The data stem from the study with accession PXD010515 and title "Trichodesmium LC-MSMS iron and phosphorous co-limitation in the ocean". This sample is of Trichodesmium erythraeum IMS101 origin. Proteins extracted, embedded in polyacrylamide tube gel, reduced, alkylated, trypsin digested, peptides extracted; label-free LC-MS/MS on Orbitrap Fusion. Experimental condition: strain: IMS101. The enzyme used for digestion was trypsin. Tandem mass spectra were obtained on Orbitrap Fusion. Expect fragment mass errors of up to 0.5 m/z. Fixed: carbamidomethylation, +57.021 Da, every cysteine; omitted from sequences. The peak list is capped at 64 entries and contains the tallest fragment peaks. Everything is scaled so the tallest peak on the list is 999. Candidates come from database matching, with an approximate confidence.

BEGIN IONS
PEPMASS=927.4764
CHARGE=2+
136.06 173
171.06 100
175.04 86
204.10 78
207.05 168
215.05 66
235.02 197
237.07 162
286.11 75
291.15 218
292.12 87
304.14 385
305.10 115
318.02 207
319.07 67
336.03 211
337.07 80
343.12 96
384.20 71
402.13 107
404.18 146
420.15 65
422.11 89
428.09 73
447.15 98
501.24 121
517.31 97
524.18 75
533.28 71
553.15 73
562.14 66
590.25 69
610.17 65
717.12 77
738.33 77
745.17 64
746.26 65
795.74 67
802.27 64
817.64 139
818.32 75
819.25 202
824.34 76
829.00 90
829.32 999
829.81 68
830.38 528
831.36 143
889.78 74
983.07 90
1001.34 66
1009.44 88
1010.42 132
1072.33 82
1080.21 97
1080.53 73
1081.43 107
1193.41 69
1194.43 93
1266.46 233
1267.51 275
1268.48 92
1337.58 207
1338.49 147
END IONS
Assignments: 204.10 [y2], 291.15 [y3], 343.12 [b4], 402.13 [a5], 404.18 [y4], 517.31 [y5], 824.34 [y7], 1009.44 [y9], 1080.53 [y10], 1193.41 [y11], 1337.58 [b14], 1338.49 [b14+i]
Proposed peptide: GAITSGSSLAANCFIISGK, probability 90%
Chemical formula: C79H132N22O27S
Matched intensity: 16%
From protein: Biotin carboxylase (Tery_2188, Q113A6)
Taxon: Trichodesmium erythraeum
Neutral mass: 1852.938 Da
Residues the ladder does not order: G1-T4, S5-S8, A11-N12, C13-F14, G18-K19